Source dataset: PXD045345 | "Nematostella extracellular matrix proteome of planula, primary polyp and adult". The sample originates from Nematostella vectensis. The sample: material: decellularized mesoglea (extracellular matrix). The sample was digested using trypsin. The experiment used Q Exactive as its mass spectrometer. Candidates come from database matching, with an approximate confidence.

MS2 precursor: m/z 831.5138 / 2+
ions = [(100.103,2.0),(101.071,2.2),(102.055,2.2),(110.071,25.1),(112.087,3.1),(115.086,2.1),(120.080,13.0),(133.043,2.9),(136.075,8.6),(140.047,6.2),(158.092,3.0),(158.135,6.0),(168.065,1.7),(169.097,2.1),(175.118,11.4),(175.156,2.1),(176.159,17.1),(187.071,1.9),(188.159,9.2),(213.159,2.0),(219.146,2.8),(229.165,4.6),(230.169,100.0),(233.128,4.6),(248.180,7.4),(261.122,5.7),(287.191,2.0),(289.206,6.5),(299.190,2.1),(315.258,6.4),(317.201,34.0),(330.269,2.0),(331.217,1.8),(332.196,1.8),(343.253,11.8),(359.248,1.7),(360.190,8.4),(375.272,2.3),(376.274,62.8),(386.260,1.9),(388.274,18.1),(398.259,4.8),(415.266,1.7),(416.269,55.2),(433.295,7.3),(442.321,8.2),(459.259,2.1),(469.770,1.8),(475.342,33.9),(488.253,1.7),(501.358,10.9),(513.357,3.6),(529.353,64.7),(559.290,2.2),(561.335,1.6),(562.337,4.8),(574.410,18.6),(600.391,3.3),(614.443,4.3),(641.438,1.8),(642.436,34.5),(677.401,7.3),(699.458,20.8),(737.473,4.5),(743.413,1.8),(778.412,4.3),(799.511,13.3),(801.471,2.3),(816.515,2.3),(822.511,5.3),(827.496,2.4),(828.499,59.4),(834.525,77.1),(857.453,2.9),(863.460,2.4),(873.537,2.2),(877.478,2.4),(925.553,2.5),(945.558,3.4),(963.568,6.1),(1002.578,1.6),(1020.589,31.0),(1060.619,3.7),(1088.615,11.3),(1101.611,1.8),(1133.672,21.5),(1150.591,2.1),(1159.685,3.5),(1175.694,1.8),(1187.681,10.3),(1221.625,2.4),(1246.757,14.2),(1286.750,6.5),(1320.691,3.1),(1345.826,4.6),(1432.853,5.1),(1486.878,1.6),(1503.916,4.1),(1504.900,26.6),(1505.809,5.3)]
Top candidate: [TMT6plex]-SVILGEPYVVK[TMT6plex]
Assignment confidence: 99%
PTMs: a TMT 6/10/11-plex tag on the N-terminus and a TMT 6/10/11-plex tag on K11
Formula: C73[13C]8H134N14[15N]2O20
Calculated monoisotopic mass: 1661.0169 Da
Precursor error: -2.3 ppm
Explained intensity: 73%
Cleavages seen: 10 of 10
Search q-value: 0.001
Species: Nematostella vectensis
Measured neutral mass: 1661.013 Da
Cleavage: one end was not made by the enzyme
Order not shown by the fragments: none
Fragment ions:
376.274,y(1)
475.342,y(2)
574.410,y(3)
737.473,y(4)
834.525,y(5)
963.568,y(6)
1020.589,y(7)
1133.672,y(8)
1246.757,y(9)
1345.826,y(10)
317.201,b(1)
416.269,b(2)
529.353,b(3)
642.436,b(4)
699.458,b(5)
828.499,b(6)
925.553,b(7)
1088.615,b(8)
1187.681,b(9)
1286.750,b(10)
359.248,y(1)-NH3
945.558,y(6)-H2O
1002.578,y(7)-H2O
398.259,b(2)-H2O
289.206,a(1)
388.274,a(2)
501.358,a(3)
614.443,a(4)
1060.619,a(8)
1159.685,a(9)
822.511,p-H2O²⁺
187.071,internal GE
213.159,internal VI
233.128,internal PY-CO
261.122,internal PY
360.190,internal PYV
459.259,internal PYVV
102.055,immonium E
136.075,immonium Y
230.169,whole tag